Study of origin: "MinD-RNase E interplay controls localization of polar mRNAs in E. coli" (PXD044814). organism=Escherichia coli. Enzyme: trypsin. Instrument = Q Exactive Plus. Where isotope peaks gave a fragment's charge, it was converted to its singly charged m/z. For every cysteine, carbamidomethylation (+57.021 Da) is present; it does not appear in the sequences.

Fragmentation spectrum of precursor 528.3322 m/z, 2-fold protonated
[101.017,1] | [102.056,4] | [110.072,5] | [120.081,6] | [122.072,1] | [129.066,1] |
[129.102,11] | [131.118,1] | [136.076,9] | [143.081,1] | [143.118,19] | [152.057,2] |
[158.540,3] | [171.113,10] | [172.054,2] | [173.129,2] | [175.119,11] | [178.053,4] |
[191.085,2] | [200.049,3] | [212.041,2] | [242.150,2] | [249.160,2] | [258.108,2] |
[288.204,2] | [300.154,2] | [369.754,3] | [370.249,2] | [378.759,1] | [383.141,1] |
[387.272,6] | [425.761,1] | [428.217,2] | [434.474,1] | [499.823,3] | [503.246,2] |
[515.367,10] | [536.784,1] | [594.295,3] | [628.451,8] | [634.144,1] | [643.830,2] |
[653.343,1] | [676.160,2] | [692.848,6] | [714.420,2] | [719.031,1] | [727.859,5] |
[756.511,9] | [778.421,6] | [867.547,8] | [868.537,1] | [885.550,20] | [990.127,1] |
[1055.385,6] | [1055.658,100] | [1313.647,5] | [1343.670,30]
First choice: GLEQLKVIR
Confidence in the match: very strong, 99%
Modifications: none | Molecular formula: C47H86N14O13 | Monoisotopic mass: 1054.6499 Da | Intensity explained: 60% | Backbone bonds with an ion: 8 of 8 | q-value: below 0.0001 | Protein: Succinate dehydrogenase flavoprotein subunit (sdhA, P0AC43) | Location: 483-491 | Protein's organism: Escherichia coli | Precursor neutral mass: 1054.650 Da | Order not fixed by the main ion series: none
Peak annotations:
y1	175.119
y2	288.204
y3	387.272
y4	515.367
y5	628.451
y6	756.511
y6^2	378.759
y7	885.550
y8^2	499.823
b2	171.113
b3	300.154
b4	428.217
y3-17	370.249
y7-18	867.547
y7-17	868.537
a2	143.118
precursor	1055.658
immonium E	102.056